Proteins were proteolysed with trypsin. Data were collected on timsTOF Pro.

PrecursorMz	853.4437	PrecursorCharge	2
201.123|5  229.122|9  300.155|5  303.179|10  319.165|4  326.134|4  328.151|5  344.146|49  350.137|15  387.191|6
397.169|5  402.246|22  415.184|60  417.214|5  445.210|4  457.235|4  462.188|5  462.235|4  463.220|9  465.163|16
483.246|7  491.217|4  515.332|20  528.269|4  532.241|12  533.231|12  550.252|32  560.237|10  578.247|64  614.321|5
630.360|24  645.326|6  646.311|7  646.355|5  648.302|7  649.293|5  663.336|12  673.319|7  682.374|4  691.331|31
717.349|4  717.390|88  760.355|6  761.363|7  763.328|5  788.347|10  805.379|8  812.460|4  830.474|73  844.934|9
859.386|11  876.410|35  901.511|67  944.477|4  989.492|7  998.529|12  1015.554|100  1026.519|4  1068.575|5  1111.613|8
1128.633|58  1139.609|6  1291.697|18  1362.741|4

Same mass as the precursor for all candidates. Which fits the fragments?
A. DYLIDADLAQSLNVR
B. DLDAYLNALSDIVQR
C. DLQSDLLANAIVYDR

B, which is DLDAYLNALSDIVQR. In terms of matched b and y ions, the counts are 2 for A, 20 for B and 1 for C.

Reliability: 0.99
Marked peaks: 303.179: y(2), 402.246: y(3), 515.332: y(4), 630.360: y(5), 717.390: y(6), 830.474: y(7), 901.511: y(8), 1015.554: y(9), 1128.633: y(10), 1291.697: y(11), 646.355: y(11)^2, 1362.741: y(12), 229.122: b(2), 344.146: b(3), 415.184: b(4), 578.247: b(5), 691.331: b(6), 805.379: b(7), 876.410: b(8), 989.492: b(9), 812.460: y(7)-18, 998.529: y(9)-17, 1111.613: y(10)-17, 326.134: b(3)-18, 397.169: b(4)-18, 560.237: b(5)-18, 673.319: b(6)-18, 788.347: b(7)-17, 859.386: b(8)-17, 201.123: a(2), 387.191: a(4), 550.252: a(5), 663.336: a(6), 844.934: p-17^2, 300.155: int. LDA, 350.137: int. DAY, 462.235: int. AYLN, 463.220: int. LDAY